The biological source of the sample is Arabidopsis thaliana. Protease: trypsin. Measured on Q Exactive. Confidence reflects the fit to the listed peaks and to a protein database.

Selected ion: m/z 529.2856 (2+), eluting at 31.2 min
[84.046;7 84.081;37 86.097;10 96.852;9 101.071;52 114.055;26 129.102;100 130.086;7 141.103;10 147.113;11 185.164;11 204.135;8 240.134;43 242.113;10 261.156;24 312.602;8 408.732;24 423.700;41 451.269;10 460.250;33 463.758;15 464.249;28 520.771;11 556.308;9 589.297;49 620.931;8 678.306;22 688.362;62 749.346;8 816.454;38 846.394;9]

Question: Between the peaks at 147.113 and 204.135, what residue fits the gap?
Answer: Observed 57.022, residue mass 57.021, matched to glycine (G).

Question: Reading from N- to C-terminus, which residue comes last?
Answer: The residue is lysine (K).

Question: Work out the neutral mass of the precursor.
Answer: Computed: 1056.557 Da. Method: (m/z − 1.00728) × 2.

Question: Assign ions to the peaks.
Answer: 84.046 immonium E-H2O | 84.081 immonium K-NH3 | 101.071 immonium Q | 114.055 b1 | 129.102 y1-H2O | 130.086 y1-NH3 | 147.113 y1 | 204.135 y2 | 242.113 b2 | 261.156 y3 | 408.732 y8++ | 451.269 b4-H2O | 460.250 y5 | 463.758 y9-H2O++ | 464.249 y9-NH3++ | 520.771 precursor-NH3++ | 589.297 y6 | 688.362 y7 | 816.454 y8

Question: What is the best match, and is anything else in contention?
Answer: [Acetyl]-AQKVEAQGGK
ID confidence: almost certain, 99%

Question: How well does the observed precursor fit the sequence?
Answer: Error +0.3 ppm vs. calculated m/z 529.2855.

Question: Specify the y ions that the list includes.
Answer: y1, y2, y3, y5, y6, y7 and y8.

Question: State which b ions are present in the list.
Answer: b1 and b2.